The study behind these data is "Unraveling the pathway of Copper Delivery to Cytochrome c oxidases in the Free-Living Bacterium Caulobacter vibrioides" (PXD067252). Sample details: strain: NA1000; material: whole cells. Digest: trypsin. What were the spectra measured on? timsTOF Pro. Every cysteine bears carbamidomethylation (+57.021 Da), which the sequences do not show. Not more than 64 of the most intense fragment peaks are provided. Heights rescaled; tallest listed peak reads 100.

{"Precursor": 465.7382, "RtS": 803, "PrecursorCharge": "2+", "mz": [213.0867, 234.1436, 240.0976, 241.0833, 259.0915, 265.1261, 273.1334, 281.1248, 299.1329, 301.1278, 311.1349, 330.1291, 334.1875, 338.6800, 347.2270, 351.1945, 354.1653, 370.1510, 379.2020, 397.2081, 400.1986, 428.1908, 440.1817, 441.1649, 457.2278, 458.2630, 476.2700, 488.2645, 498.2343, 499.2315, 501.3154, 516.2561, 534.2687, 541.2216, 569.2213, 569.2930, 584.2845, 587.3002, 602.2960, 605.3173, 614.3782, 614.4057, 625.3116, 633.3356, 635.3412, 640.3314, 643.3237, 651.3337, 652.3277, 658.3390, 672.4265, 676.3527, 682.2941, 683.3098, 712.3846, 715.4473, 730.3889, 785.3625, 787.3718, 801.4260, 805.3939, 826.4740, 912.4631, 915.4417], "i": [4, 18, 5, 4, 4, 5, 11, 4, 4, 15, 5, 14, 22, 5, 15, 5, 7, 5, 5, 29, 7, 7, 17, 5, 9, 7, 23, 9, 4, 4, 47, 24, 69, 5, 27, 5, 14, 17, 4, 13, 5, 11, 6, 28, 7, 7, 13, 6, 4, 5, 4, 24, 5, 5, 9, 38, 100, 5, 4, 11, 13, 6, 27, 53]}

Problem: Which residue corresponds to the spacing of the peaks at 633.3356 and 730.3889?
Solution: The gap is 97.0533, which matches proline (P), residue mass 97.0528.

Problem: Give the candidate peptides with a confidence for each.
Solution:
  EAPVHYSK (confidence 0.99)

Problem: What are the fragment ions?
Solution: 234.14 (y2); 334.19 (internal PVH); 379.20 (b4-H2O); 397.21 (b4); 400.20 (internal VHY); 457.23 (precursor-NH3(2+)); 516.26 (b5-H2O); 534.27 (b5); 584.28 (internal PVHYS); 633.34 (y5); 712.38 (y6-H2O); 730.39 (y6); 801.43 (y7)

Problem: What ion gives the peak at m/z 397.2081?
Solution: That peak, m/z 397.2081, is b4: the first 4 residues (EAPV), charge 1+.

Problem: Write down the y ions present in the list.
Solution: y2, y5, y6 and y7.